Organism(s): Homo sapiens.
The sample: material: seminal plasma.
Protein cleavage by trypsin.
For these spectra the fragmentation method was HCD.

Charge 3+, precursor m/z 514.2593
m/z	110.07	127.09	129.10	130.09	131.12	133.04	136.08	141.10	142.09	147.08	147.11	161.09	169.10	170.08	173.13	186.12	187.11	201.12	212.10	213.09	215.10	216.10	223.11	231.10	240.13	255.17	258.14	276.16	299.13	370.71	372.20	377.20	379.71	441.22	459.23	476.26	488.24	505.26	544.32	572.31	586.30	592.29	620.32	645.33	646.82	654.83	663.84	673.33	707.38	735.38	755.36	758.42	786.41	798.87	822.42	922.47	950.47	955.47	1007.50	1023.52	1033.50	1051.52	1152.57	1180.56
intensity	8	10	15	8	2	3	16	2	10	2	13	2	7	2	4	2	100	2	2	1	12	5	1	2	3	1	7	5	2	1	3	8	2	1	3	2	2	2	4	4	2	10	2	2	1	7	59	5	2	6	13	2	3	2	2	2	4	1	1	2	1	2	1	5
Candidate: DVSQRSIYSQTEK
Confidence: 99%
Mods: none
Molecular formula: C64H105N19O25
Calculated mass: 1539.7529 Da
Error: +2.1 ppm
Matched intensity: 75%
Backbone bonds with an ion: 10 of 12
Source protein: Semenogelin-1 (SEMG1, P04279)
Protein positions: 368-380
Observed mass: 1539.756 Da
Order taken from the database: D1-V2, Q4-R5
Marked peaks: y1-H2O 129.10; y1-NH3 130.09; immonium Y 136.08; y1 147.11; SI-CO internal 173.13; a2 187.11; SI internal 201.12; TE-H2O internal 213.09; b2 215.10; SQ internal 216.10; TE internal 231.10; y2-H2O 258.14; y2 276.16; SQR internal 372.20; y3 377.20; SQRS internal 459.23; y4-NH3 488.24; y4 505.26; b5 586.30; y5 592.29; y10++ 620.32; a6 645.33; y11-H2O++ 654.83; y11++ 663.84; b6 673.33; y6 755.36; a7 758.42; b7 786.41; y8 955.47